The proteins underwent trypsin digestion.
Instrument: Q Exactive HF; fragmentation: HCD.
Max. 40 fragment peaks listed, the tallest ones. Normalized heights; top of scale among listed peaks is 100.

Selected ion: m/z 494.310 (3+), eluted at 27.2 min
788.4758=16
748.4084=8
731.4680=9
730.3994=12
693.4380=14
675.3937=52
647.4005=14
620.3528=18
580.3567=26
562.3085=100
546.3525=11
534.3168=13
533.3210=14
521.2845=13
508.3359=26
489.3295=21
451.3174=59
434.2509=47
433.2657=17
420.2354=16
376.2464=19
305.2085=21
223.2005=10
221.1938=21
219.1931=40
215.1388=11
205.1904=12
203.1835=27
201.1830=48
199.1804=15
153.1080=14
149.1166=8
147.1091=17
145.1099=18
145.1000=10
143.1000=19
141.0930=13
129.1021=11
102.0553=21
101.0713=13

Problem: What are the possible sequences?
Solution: [+304.2054]-EQILLEK[+304.2054] [fairly confident, 90%]; or [+304.2054]-EQLLIEK[+304.2054] [doubtful, 10%]
The I/L forms fit the peaks equally well.

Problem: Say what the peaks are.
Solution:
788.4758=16 b4
748.4084=8 none
731.4680=9 none
730.3994=12 none
693.4380=14 y3
675.3937=52 b3
647.4005=14 a3
620.3528=18 none
580.3567=26 y2
562.3085=100 b2
546.3525=11 none
534.3168=13 a2
533.3210=14 none
521.2845=13 none
508.3359=26 none
489.3295=21 none
451.3174=59 y1
434.2509=47 b1
433.2657=17 none
420.2354=16 none
376.2464=19 none
305.2085=21 cleaved tag
223.2005=10 none
221.1938=21 none
219.1931=40 none
215.1388=11 none
205.1904=12 none
203.1835=27 none
201.1830=48 none
199.1804=15 none
153.1080=14 none
149.1166=8 none
147.1091=17 none
145.1099=18 none
145.1000=10 none
143.1000=19 none
141.0930=13 none
129.1021=11 none
102.0553=21 immonium E
101.0713=13 immonium Q

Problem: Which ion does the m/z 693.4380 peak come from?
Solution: It is y3 at m/z 693.4380: the last 3 residues (LEK), charge 1+.